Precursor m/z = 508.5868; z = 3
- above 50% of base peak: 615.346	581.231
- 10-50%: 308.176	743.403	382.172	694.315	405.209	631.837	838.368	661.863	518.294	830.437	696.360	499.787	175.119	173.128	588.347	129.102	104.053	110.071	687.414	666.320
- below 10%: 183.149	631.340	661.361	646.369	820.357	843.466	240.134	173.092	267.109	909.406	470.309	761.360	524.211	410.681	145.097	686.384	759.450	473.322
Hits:
1. HEEAGGLSGAPLTER, 99%
Monoisotopic mass: 1522.7376 Da | Precursor error: +0.6 ppm | Share of listed intensity explained: 66% | Bond coverage: 10 of 14 | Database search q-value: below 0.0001 | Organism: Akkermansia muciniphila | Measured neutral mass: 1522.739 Da | Residues the ladder does not order: H1-E2, E3-G5, T13-E14
Annotated peaks: {"Imm-H": 110.071, "y(1)+": 175.119, "b(2)+": 267.109, "y(5)++": 308.176, "b(8)-H2O++": 382.172, "y(3)+": 405.209, "b(9)-H2O++": 410.681, "y(4)+": 518.294, "b(5)+": 524.211, "b(6)+": 581.231, "y(5)+": 615.346, "b(14)-H2O++": 666.320, "y(6)+": 686.384, "b(7)+": 694.315, "y(7)+": 743.403, "b(9)-H2O+": 820.357, "y(8)+": 830.437, "b(9)+": 838.368, "b(10)+": 909.406}

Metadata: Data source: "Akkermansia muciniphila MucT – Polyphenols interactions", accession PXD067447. The sample is from Akkermansia muciniphila ATCC BAA-835. Peptides were generated by digestion with trypsin. Instrument and fragmentation method: Orbitrap Exploris 480, HCD.